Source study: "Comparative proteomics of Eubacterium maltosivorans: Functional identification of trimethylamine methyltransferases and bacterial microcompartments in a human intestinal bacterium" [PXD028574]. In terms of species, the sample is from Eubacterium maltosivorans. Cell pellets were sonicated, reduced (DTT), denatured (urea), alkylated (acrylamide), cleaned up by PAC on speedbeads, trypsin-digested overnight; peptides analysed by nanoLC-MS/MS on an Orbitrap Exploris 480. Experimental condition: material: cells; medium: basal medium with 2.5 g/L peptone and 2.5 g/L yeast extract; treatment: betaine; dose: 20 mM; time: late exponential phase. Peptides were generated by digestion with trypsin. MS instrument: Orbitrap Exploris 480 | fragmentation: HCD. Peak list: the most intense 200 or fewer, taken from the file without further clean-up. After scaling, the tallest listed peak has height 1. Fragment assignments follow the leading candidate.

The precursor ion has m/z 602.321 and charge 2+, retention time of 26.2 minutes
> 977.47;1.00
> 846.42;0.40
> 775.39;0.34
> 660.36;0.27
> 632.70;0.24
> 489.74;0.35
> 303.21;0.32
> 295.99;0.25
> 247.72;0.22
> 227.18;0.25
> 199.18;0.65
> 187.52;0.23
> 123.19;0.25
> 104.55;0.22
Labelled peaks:
y8 977.47
a2 199.18
y7 846.42
y6 775.39
y2 303.21
y5 660.36
b2 227.18
Suggested sequence: LIMADIEDKR
ID confidence: 99%
Alternative assignments: -
Mods: none; Monoisotopic mass: 1202.6329 Da; Bond coverage: 5 of 9; Cleavage: one end was not made by the enzyme; Residues the ladder does not order: I6-D8, K9-R10